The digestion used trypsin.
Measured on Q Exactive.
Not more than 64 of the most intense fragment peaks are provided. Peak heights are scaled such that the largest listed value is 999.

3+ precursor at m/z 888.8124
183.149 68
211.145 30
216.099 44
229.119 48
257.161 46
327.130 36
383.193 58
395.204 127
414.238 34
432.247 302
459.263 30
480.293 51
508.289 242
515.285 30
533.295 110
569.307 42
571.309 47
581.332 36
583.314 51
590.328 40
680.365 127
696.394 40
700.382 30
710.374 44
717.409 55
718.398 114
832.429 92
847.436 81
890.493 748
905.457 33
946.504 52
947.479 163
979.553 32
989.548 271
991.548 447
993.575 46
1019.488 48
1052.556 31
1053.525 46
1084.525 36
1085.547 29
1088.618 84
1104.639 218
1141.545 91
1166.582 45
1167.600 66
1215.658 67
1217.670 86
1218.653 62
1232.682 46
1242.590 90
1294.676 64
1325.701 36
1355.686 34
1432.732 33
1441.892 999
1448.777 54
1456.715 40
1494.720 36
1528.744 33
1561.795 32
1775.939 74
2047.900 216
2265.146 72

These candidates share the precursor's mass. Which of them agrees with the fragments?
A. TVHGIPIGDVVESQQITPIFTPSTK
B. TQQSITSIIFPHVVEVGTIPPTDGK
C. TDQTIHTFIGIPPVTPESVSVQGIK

TVHGIPIGDVVESQQITPIFTPSTK, candidate A. Matches among the b and y ions: 13 for A, 2 for B and 1 for C.

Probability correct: 99%
Marked peaks: 183.15 int(IP-28), 211.15 int(IP), 216.10 int(SQ), 229.12 int(VE), 383.19 int(PIGD), 395.20 b4, 414.24 y4-18, 432.25 y4, 459.26 int(TPIF), 480.29 a5, 508.29 b5, 515.29 y5-18, 533.30 y5, 581.33 int(PIGDVV), 680.37 y6, 890.49 y8, 989.55 b10, 991.55 y9, 1088.62 b11, 1104.64 y10, 1215.66 y11-17, 1217.67 b12, 1232.68 y11, 1432.73 b14